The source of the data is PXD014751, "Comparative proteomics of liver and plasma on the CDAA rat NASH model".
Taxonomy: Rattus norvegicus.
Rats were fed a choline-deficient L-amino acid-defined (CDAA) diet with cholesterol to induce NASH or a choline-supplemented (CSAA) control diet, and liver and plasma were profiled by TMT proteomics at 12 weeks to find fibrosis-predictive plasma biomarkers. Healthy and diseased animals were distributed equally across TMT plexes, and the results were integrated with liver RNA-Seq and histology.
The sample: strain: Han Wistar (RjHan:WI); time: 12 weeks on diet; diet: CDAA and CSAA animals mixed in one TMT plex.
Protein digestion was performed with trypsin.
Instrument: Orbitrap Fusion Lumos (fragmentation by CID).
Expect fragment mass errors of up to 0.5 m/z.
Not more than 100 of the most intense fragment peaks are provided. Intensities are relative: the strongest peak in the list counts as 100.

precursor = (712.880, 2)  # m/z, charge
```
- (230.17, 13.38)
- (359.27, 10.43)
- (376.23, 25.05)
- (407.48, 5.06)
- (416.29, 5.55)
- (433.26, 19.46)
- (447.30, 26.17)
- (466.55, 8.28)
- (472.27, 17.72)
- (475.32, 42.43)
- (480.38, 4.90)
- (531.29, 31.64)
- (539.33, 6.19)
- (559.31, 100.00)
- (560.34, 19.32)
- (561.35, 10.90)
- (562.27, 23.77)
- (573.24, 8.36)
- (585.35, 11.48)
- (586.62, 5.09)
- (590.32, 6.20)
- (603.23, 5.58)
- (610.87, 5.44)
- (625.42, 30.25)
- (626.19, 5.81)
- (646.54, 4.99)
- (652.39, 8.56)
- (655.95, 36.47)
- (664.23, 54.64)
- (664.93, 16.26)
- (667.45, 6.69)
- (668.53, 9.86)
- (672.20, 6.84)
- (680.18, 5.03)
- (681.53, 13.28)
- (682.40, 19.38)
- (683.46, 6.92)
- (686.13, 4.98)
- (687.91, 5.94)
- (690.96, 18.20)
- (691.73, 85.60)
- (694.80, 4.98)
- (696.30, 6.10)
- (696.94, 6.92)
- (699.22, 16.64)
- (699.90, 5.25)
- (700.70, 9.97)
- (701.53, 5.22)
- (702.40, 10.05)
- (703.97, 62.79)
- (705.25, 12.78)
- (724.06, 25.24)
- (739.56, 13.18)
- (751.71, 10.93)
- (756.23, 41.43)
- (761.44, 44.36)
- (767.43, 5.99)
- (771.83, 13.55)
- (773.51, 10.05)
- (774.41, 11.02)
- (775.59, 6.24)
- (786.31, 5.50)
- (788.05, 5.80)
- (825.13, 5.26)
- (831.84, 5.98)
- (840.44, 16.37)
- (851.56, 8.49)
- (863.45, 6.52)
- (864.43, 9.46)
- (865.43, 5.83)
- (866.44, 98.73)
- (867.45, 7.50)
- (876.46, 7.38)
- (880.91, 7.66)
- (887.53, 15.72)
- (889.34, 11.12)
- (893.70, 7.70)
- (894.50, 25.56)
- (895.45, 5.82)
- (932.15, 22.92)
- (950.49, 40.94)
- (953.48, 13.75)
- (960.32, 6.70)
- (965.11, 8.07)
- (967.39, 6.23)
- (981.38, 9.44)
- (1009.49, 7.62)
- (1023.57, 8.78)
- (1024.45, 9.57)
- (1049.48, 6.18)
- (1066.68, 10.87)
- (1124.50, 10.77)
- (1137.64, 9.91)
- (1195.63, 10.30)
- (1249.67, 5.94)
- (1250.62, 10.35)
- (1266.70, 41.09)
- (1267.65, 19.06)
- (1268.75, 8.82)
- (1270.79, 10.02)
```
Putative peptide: (tmt)-ATFDSDTGLLR (confidence 0.99)
Share of listed intensity explained: 30%; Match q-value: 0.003; Neutral mass: 1423.745 Da; Residues the ladder does not order: S5-D6
Assigned peaks: 559.31 y(5)+; 866.44 b(6)+; 703.97 prec-H2O++; 664.23 b(4)+; 761.44 y(7)+; 531.29 b(3)-H2O+; 560.34 y(5)+ 13C; 1124.50 y(10)+; 1250.62 b(10)+; 1137.64 b(9)+; 1024.45 b(8)+; 1023.57 y(9)+; 867.45 b(6)+ 13C; 876.46 y(8)+; 967.39 b(7)+